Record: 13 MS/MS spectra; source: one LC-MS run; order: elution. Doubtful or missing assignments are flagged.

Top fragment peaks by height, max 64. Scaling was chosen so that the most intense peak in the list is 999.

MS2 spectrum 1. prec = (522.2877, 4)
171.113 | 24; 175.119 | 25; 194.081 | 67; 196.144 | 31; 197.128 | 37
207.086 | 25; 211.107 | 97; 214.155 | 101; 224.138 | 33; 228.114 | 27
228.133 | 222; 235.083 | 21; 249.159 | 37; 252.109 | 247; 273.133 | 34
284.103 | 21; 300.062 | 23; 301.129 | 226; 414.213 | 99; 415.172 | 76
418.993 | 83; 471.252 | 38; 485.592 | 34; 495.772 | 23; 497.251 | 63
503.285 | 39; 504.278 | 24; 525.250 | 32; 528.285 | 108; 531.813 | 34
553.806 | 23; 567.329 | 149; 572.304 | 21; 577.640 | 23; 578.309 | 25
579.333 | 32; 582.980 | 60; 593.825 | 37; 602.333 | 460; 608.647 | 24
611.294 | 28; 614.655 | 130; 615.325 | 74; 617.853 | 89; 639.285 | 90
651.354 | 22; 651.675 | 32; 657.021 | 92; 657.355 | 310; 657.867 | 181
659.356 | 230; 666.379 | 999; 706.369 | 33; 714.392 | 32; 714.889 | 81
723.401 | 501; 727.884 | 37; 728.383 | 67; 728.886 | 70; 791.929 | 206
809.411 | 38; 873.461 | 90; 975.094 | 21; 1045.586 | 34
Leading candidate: VQIYHNPTANSFRVVGRK - fairly confident, 90%
Matched intensity: 56%
Identified fragments: 666.379 [y12++] | 723.401 [y13++] | 252.109 [internal-HN] | 301.129 [internal-YH] | 228.133 [b2] | 791.929 [y14++] | 657.867 [y12-NH3++] | 567.329 [y10++] | 528.285 [y14+++] | 414.213 [internal-IYH] | 211.107 [b2-NH3] | 873.461 [y15++] | 617.853 [y11++] | 714.889 [y13-NH3++] | 415.172 [internal-YHN] | 1045.586 [y9-NH3] | 531.813 [y9++] | 273.133 [internal-YH-CO] | 714.392 [y13-H2O++] | 504.278 [b4]

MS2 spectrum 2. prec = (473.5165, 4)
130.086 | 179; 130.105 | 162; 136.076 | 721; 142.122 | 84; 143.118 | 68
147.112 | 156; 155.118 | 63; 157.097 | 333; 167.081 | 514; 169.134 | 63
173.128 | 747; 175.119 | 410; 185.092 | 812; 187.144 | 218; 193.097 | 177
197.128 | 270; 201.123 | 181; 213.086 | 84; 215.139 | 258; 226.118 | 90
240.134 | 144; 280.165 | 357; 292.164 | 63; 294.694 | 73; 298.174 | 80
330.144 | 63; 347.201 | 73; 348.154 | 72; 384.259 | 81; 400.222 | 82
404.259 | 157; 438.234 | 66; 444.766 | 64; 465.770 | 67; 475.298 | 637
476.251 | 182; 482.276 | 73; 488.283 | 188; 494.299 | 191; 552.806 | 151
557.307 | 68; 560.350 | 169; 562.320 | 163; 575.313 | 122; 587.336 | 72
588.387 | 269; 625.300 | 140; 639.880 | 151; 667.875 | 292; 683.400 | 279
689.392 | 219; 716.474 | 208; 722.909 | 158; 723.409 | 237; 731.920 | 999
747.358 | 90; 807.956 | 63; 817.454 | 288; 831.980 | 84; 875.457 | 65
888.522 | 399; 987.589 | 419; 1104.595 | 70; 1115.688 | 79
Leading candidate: MPSLPSYKVGDKIATRK - confident, 99%
Matched intensity: 68%
Identified fragments: 731.920 [y13++] | 185.092 [internal-PS] | 173.128 [internal-SL-CO] | 136.076 [imm Y] | 475.298 [y4] | 167.081 [internal-PS-H2O] | 987.589 [y9] | 888.522 [y8] | 280.165 [internal-PSL-H2O] | 157.097 [internal-VG] | 683.400 [y12++] | 588.387 [y5] | 723.409 [y13-NH3++] | 716.474 [y6] | 494.299 [y9++] | 488.283 [y13+++] | 476.251 [internal-PSYK] | 201.123 [internal-SL] | 130.086 [y1-NH3] | 722.909 [y13-H2O++] | 404.259 [y3] | 147.112 [y1] | 639.880 [y11++] | 575.313 [internal-PSYKV] | 831.980 [y15++] | 298.174 [internal-PSL] | 1115.688 [y10] | 294.694 [y5++] | 587.336 [y16+++] | 348.154 [internal-PSY] | 444.766 [y8++] | 292.164 [internal-YK] | 330.144 [internal-PSY-H2O]

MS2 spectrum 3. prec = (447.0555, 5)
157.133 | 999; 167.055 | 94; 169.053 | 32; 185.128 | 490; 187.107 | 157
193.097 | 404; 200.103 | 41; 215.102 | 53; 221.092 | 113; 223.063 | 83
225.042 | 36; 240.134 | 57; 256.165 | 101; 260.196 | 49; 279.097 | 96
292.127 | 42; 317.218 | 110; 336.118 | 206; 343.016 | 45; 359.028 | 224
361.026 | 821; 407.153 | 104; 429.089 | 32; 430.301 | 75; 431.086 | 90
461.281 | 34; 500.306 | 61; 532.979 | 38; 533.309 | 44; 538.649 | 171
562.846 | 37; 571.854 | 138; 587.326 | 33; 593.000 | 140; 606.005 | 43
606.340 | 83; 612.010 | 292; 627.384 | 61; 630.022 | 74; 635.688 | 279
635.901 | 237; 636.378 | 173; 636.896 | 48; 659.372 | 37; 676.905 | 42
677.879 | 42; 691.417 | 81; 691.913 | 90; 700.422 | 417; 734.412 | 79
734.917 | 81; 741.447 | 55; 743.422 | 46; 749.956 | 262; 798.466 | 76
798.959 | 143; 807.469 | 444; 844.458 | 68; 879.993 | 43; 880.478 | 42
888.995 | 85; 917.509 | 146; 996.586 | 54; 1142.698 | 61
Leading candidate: ALAAAGYDVEKNNSRIKLGIK - tentative, 50% or ALAAAGYDVEKNNSRIKLGLK - tentative, 50%
The sequence fits with Ile and with Leu.
Identified fragments for the first candidate: 157.133 [a2] | 185.128 [b2] | 807.469 [y14++] | 700.422 [y12++] | 193.097 [internal-GY-CO] | 612.010 [y16+++] | 635.688 [y17+++] | 749.956 [y13++] | 635.901 [y11++] | 336.118 [internal-GYD] | 538.649 [y14+++] | 187.107 [internal-DV-CO] | 917.509 [y16++] | 798.959 [y14-NH3++] | 593.000 [y15+++] | 571.854 [y10++] | 221.092 [internal-GY] | 317.218 [y3] | 407.153 [internal-AGYD] | 256.165 [b3] | 279.097 [internal-YD] | 691.913 [y12-NH3++] | 888.995 [y15++] | 691.417 [y12-H2O++] | 798.466 [y14-H2O++] | 430.301 [y4] | 500.306 [y13+++] | 627.384 [y11-NH3++] | 1142.698 [y10] | 741.447 [y13-NH3++] | 215.102 [internal-DV] | 260.196 [y2] | 879.993 [y15-H2O++] | 292.127 [internal-AGY] | 200.103 [internal-AAG] | 562.846 [y10-H2O++] | 659.372 [y18+++]

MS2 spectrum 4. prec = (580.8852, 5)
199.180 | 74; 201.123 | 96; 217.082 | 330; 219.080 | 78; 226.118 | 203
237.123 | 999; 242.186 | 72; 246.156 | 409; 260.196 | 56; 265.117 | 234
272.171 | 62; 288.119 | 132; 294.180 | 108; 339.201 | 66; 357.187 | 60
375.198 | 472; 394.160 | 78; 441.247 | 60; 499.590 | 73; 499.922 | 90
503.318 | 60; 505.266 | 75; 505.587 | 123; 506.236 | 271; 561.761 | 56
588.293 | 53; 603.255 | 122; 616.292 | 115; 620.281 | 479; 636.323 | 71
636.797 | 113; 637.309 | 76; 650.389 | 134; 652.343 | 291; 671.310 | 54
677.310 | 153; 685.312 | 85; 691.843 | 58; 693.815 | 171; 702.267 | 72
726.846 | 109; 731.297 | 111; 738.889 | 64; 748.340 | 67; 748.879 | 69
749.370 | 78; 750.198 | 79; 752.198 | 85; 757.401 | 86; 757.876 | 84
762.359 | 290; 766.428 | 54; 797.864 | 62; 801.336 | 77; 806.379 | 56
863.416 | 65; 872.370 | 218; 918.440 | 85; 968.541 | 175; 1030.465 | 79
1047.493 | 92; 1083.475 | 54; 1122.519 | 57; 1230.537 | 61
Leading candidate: TYEEGLKHEANNPQLKEGLQNMEAR as its M+1 isotope - fairly confident, 90%
Matched intensity: 54%
Identified fragments: 237.123 [a2] | 620.281 [y5] | 375.198 [y3] | 246.156 [y2] | 506.236 [y4] | 265.117 [b2] | 226.118 [internal-PQ] | 693.815 [b12++] | 603.255 [y5-NH3] | 636.797 [b11++] | 1047.493 [y9] | 757.401 [y13++] | 918.440 [y8] | 685.312 [b12-NH3++] | 1030.465 [y9-NH3] | 394.160 [b3] | 505.266 [y13+++] | 242.186 [internal-LK] | 636.323 [y11-NH3++] | 748.879 [y13-NH3++] | 748.340 [y6] | 339.201 [internal-PQL] | 797.864 [b14-NH3++] | 357.187 [y3-H2O] | 806.379 [b14++] | 588.293 [y10++]

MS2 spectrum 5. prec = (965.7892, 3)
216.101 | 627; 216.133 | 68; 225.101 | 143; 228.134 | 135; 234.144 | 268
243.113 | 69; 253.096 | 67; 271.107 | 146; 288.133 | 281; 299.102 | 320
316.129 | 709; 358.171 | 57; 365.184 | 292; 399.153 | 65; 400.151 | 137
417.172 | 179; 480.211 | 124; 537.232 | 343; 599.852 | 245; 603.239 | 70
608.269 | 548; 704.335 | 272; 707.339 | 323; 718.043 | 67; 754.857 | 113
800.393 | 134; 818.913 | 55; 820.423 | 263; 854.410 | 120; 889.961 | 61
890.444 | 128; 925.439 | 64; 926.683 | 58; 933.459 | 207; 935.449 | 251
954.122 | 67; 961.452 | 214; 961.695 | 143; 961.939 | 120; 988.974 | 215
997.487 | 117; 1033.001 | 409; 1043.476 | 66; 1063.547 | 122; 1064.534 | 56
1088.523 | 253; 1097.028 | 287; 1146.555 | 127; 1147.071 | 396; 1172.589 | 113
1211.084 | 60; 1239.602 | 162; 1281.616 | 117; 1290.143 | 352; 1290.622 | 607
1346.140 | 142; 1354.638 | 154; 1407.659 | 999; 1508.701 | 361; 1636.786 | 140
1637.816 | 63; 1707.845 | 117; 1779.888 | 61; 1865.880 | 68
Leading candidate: WETGEVQAQSAAKTPSC[Carbamidomethyl]KDIVAGDMSK as its M+1 isotope - fairly confident, 90%
Matched intensity: 68%
Identified fragments: 1407.659 [y13] | 316.129 [b2] | 608.269 [y6] | 1033.001 [y20++] | 1508.701 [y14] | 1290.143 [y25++] | 537.232 [y5] | 707.339 [y7] | 365.184 [y3] | 1097.028 [y21++] | 288.133 [a2] | 704.335 [y13++] | 234.144 [y2] | 820.423 [y8] | 1088.523 [y21-NH3++] | 935.449 [y9] | 988.974 [y19-NH3++] | 933.459 [y18++] | 417.172 [b3] | 1239.602 [y24++] | 1354.638 [y26++] | 1346.140 [y26-NH3++] | 1636.786 [y15] | 228.134 [internal-VQ] | 1146.555 [y22++] | 480.211 [y4] | 1063.547 [y10] | 854.410 [y16++] | 1281.616 [y25-NH3++] | 1707.845 [y16] | 997.487 [y19++] | 754.857 [y14++] | 603.239 [b5] | 1865.880 [y18] | 216.133 [y2-H2O] | 1211.084 [y23++] | 358.171 [internal-AQSA] | 818.913 [y15++]

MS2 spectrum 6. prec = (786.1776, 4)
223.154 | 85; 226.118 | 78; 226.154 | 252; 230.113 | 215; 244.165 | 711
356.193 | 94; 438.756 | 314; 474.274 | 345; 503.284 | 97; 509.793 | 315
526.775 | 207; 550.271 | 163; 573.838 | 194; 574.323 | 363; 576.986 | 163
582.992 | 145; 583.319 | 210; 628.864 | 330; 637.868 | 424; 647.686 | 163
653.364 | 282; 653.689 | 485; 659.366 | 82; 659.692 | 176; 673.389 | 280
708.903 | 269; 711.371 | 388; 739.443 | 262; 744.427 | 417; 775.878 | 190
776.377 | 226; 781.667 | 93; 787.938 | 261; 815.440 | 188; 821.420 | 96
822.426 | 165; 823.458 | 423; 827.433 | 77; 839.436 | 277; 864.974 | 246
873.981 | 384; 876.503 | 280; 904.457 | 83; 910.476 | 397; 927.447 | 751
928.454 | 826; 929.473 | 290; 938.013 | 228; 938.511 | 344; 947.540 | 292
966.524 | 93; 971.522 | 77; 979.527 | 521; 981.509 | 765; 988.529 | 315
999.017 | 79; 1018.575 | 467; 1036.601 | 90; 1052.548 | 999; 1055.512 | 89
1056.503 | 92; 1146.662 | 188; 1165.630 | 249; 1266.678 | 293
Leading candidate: LVQRLEHAAKQAAASATQTIAAAQHAASTPK as its M+1 isotope - fairly confident, 90%
Matched intensity: 74%
Identified fragments: 1052.548 [y11] | 981.509 [y10] | 244.165 [y2] | 979.527 [b19-H2O++] | 1018.575 [b9] | 637.868 [b11++] | 823.458 [b16++] | 744.427 [b14++] | 910.476 [y9] | 711.371 [y7] | 873.981 [b17++] | 574.323 [y6] | 474.274 [b8++] | 938.511 [b18++ iso1] | 628.864 [b11-H2O++] | 988.529 [b19++] | 509.793 [b9++] | 438.756 [b7++] | 1266.678 [y13] | 947.540 [b8] | 673.389 [b12++] | 876.503 [b7] | 839.436 [y8] | 708.903 [b13++] | 739.443 [b6] | 787.938 [b15++] | 226.154 [y2-H2O] | 1165.630 [y12] | 864.974 [b17-H2O++] | 938.013 [b18++] | 230.113 [internal-TQ] | 583.319 [y12++] | 526.775 [y11++] | 573.838 [b10++] | 1146.662 [b10] | 822.426 [y8-H2O iso1] | 582.992 [b17+++] | 503.284 [y5] | 821.420 [y8-H2O] | 356.193 [y7++] | 966.524 [b29+++] | 781.667 [precursor-NH3++++] | 659.366 [b19+++] | 827.433 [y17++]

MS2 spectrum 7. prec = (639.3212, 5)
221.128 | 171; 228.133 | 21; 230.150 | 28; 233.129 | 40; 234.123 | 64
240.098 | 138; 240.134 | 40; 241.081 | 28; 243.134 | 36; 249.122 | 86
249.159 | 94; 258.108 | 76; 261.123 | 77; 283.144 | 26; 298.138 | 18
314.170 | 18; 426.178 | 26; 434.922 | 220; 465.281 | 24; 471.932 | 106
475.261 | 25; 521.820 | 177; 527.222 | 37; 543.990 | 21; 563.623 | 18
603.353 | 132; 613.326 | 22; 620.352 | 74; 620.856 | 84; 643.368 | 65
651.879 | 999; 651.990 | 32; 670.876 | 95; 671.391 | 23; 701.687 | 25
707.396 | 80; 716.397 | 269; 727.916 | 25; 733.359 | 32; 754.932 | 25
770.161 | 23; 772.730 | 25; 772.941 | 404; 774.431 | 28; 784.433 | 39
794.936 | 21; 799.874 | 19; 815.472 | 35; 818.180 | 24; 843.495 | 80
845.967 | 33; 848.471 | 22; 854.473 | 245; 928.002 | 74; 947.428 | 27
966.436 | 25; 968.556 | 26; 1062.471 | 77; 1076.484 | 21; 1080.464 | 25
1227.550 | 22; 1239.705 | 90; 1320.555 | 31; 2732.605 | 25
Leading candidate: EQWTKYEEENFYLEPYLKEVIRER as its M+1 isotope - fairly confident, 90%
Matched intensity: 65%
Identified fragments: 651.879 [y10++] | 772.941 [y12++] | 716.397 [y11++] | 854.473 [y13++] | 434.922 [y10+++] | 521.820 [y8++] | 240.098 [b2-H2O] | 603.353 [y9++] | 707.396 [y11-H2O++] | 261.123 [internal-PY] | 258.108 [b2] | 928.002 [y14++] | 643.368 [y10-NH3++] | 233.129 [internal-PY-CO] | 784.433 [y6-NH3] | 527.222 [b4-H2O] | 243.134 [internal-LE] | 845.967 [y13-NH3++] | 230.150 [internal-TK] | 241.081 [b2-NH3] | 947.428 [b7-H2O] | 426.178 [b3-H2O] | 465.281 [y7++]

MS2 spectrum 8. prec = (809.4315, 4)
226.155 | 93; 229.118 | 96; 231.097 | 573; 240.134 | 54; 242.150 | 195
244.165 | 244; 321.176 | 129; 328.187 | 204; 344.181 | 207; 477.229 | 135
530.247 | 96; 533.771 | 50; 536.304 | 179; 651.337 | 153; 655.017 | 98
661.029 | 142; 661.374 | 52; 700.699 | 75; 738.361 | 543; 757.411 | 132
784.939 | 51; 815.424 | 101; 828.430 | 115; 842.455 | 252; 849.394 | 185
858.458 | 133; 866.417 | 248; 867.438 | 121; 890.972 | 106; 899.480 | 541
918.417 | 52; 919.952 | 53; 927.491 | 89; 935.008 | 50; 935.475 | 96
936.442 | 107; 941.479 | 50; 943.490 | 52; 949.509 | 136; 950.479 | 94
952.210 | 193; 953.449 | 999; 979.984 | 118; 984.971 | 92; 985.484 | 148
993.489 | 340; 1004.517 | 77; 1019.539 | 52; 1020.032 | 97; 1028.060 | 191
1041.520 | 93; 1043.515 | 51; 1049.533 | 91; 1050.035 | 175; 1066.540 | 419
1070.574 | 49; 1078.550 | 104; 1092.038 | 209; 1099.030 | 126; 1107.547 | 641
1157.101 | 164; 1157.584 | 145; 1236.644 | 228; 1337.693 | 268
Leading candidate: TELADKVTKLQVELDNVTGLLSQSDSKSSK as its M+1 isotope - leaning, 80% or TELADKVTKLQVELDN[Deamidated]VTGLLSQSDSKSSK - doubtful, 5%
The extra dalton could be deamidation or an isotope peak.
Identified fragments for the first candidate: 953.449 [y9] | 231.097 [b2] | 738.361 [y7] | 899.480 [b16++] | 1066.540 [y10] | 1337.693 [y13] | 842.455 [b15++] | 866.417 [y8] | 1236.644 [y12] | 344.181 [b3] | 242.150 [internal-LQ] | 1028.060 [b19++] | 849.394 [y8-NH3] | 536.304 [y5] | 651.337 [y6] | 477.229 [y9++] | 858.458 [b8] | 757.411 [b7] | 321.176 [y3] | 936.442 [y9-NH3] | 890.972 [b16-NH3++] | 1020.032 [b19-NH3++ iso1] | 530.247 [b5] | 229.118 [internal-VE] | 1019.539 [b19-NH3++] | 784.939 [b14++] | 533.771 [y10++]

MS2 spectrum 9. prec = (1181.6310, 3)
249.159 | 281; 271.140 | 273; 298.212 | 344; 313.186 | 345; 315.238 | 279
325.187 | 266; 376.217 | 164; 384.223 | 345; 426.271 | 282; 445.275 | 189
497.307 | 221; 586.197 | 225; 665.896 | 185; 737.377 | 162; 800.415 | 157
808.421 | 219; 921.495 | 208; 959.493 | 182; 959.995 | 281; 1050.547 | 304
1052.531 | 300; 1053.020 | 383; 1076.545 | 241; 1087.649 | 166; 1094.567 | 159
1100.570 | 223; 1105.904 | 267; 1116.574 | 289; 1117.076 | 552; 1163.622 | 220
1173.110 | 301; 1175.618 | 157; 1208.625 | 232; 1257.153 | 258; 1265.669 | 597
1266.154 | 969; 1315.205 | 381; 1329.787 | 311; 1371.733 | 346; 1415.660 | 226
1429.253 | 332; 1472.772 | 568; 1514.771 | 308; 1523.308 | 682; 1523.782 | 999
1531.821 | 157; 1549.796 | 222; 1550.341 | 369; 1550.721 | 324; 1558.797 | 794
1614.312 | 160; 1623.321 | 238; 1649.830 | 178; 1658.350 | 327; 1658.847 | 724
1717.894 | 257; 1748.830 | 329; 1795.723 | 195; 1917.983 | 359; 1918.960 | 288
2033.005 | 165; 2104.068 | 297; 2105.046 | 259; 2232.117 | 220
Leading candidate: ILAQATSDLVNAIKADAEGESDLENSRKLLSAAK as its M+1 isotope - fairly confident, 90%
Matched intensity: 62%
Identified fragments: 1558.797 [y30++] | 1658.847 [y32++ iso1] | 1523.308 [y29++] | 1265.669 [y24++] | 1472.772 [y28++] | 1117.076 [y21++ iso1] | 1315.205 [y25++] | 1917.983 [y18] | 1371.733 [y26++] | 384.223 [internal-LAQA] | 313.186 [internal-LAQ] | 298.212 [b3] | 1429.253 [y27++] | 1658.350 [y32++] | 1329.787 [y12] | 1514.771 [y29-NH3++] | 1173.110 [y22++] | 1052.531 [y20++] | 2104.068 [y20] | 1116.574 [y21++] | 426.271 [b4] | 959.995 [y18++ iso1] | 271.140 [internal-AQA] | 1105.904 [y32+++] | 1257.153 [y24-NH3++] | 1717.894 [y16] | 1208.625 [y23++] | 1549.796 [y30-H2O++] | 497.307 [b5] | 2232.117 [y21] | 959.493 [y18++] | 1649.830 [y32-NH3++] | 1087.649 [y10] | 2033.005 [y19] | 376.217 [y4] | 1614.312 [y31-NH3++] | 800.415 [b8] | 1175.618 [precursor-NH3+++] | 1531.821 [y14]

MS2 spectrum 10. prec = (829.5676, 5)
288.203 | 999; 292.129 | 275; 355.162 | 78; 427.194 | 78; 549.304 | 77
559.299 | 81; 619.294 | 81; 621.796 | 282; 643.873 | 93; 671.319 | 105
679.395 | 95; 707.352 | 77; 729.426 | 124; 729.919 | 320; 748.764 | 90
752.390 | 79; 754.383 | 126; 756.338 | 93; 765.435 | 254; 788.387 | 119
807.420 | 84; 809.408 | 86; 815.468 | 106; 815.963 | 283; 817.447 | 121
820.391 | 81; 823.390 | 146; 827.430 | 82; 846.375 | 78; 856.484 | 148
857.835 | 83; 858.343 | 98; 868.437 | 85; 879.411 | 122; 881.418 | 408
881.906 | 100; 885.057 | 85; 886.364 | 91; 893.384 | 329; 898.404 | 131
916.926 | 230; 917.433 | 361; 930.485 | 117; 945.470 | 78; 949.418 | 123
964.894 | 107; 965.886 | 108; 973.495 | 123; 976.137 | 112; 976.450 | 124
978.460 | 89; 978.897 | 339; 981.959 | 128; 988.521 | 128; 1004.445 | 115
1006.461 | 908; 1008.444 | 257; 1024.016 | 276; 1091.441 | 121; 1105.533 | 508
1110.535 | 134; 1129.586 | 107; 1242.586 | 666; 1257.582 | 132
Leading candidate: IEC[Carbamidomethyl]DDKGDGSC[Carbamidomethyl]DVRYWPQEAGEYAVHVLC[Carbamidomethyl]NSEDIR as its M+1 isotope - fairly confident, 90%
Matched intensity: 47%
Identified fragments: 288.203 [y2] | 1006.461 [y8] | 1242.586 [y10] | 1105.533 [y9] | 881.418 [y15++] | 917.433 [y16++ iso1] | 978.897 [b16++] | 893.384 [y7] | 621.796 [y10++] | 916.926 [y16++] | 1091.441 [b18++] | 788.387 [y13++] | 619.294 [y5] | 355.162 [internal-PQE]

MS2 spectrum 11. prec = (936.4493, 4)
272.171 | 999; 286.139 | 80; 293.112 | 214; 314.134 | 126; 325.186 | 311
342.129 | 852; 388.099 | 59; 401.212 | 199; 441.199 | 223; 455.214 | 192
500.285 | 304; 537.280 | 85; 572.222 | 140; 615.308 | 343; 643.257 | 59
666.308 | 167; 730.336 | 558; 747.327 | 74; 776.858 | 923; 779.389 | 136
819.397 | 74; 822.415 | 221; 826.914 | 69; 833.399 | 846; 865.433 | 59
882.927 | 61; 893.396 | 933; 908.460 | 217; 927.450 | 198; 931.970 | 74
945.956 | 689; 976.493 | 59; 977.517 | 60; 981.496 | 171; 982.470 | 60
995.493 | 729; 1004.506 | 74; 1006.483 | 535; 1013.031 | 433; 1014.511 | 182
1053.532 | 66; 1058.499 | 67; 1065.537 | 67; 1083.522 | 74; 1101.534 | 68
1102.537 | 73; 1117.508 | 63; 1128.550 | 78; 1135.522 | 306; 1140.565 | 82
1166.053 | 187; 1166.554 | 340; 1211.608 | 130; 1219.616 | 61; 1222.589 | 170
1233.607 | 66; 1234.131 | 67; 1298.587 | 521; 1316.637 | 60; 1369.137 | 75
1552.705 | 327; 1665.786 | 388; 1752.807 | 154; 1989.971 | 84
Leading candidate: SAAGLHFQDRQPEDIPQVPDEIYELYDDVEPR as its M+1 isotope - fairly confident, 90%
Matched intensity: 77%
Identified fragments: 272.171 [y2] | 893.396 [y7] | 776.858 [b14++] | 342.129 [internal-PED] | 833.399 [b15++] | 995.493 [b18++] | 945.956 [b17++] | 730.336 [y6] | 1006.483 [y8] | 1298.587 [y10] | 1665.786 [b15] | 615.308 [y5] | 1166.554 [b21++ iso1] | 1552.705 [b14] | 325.186 [internal-PQV] | 1135.522 [y9] | 500.285 [y4] | 441.199 [internal-VPDE] | 293.112 [internal-YE] | 401.212 [y3] | 455.214 [b9-H2O++] | 1166.053 [b21++] | 1222.589 [b22++] | 666.308 [internal-PQVPDE] | 1752.807 [y14] | 537.280 [b6] | 1989.971 [b18] | 1083.522 [b10] | 1101.534 [b20++] | 1117.508 [y9-H2O]

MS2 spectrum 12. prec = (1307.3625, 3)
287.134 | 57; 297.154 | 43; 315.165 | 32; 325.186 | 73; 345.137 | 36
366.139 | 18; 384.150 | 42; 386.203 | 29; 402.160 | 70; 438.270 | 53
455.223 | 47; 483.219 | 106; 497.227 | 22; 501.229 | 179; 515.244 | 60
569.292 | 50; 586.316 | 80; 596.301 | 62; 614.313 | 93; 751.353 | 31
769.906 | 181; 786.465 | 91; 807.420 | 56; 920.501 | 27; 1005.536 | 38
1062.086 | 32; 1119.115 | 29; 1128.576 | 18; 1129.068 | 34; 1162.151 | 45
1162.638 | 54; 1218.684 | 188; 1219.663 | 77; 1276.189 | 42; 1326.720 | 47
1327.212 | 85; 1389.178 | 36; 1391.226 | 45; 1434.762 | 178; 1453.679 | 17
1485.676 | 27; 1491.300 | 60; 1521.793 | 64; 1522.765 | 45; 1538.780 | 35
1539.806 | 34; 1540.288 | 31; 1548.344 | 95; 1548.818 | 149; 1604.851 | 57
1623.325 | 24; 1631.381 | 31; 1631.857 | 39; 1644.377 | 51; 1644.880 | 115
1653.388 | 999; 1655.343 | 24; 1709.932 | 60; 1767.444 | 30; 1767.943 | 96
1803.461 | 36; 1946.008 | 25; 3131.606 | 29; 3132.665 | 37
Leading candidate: VGSAADIPINISETDLSLLTATVVPPSGREEPC[Carbamidomethyl]LLKR as its M+1 isotope - fairly confident, 90%
Matched intensity: 71%
Identified fragments: 1653.388 [y30++] | 1218.684 [y22++] | 769.906 [y13++] | 501.229 [b6] | 1434.762 [y26++] | 1644.880 [y30-NH3++] | 483.219 [b6-H2O] | 1767.943 [y32++ iso1] | 614.313 [b7] | 786.465 [y6] | 1327.212 [y24++ iso1] | 586.316 [a7] | 325.186 [internal-PIN] | 1521.793 [y13-NH3] | 596.301 [b7-H2O] | 1709.932 [y31++] | 1491.300 [y27++] | 1604.851 [y29++] | 287.134 [internal-GSAA] | 438.270 [internal-IPIN] | 1644.377 [y30-H2O++] | 1326.720 [y24++] | 1162.151 [y21++] | 297.154 [b4-H2O] | 1276.189 [y23++] | 1005.536 [y18++] | 345.137 [internal-SAAD] | 1539.806 [y28-NH3++] | 315.165 [b4] | 1062.086 [y19++] | 1767.444 [y32++] | 386.203 [b5]

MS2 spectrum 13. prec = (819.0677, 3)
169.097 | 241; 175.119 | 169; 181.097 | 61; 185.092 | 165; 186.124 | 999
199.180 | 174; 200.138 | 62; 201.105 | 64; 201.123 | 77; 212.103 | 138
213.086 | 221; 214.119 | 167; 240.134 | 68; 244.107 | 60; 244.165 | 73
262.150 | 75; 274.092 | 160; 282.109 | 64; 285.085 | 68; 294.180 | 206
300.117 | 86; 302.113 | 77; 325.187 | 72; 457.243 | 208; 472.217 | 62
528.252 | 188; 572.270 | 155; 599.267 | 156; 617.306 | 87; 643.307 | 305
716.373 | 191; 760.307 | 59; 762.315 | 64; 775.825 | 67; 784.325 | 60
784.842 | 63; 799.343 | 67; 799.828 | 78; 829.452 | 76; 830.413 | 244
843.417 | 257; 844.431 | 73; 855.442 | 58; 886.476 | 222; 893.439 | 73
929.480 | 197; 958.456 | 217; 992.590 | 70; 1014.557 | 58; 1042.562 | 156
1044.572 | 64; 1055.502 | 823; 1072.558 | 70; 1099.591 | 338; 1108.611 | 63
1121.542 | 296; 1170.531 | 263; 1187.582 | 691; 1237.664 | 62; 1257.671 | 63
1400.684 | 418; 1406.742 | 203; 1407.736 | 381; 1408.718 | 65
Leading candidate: NVPFRSEVLGWDPDSLADYFK - confident, 99%
Matched intensity: 62%
Identified fragments: 186.124 [a2] | 1055.502 [y9] | 1400.684 [b12] | 1099.591 [b10] | 643.307 [y5] | 1121.542 [y19++] | 1170.531 [y10] | 843.417 [y7] | 830.413 [b7] | 213.086 [internal-DP] | 958.456 [y8] | 457.243 [y3] | 294.180 [y2] | 929.480 [b8] | 716.373 [internal-PFRSEV] | 528.252 [y9++] | 214.119 [b2] | 185.092 [internal-DP-CO] | 1042.562 [b9] | 599.267 [internal-PDSLAD] | 572.270 [y4] | 617.306 [internal-PFRSE] | 300.117 [internal-PDS] | 302.113 [internal-WD] | 201.123 [internal-SL] | 282.109 [internal-PDS-H2O] | 472.217 [internal-LGWD] | 244.107 [internal-GW]

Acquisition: Taxonomy: Homo sapiens. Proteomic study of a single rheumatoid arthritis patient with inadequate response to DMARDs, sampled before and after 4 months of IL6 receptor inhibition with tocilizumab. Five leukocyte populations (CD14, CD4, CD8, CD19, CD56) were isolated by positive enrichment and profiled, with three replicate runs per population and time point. Experimental condition: clinical group: rheumatoid arthritis; material: CD14+ monocytes; method: LC-MS/MS Q Exactive. Proteins were cut into peptides with trypsin. The spectra were recorded with HCD fragmentation.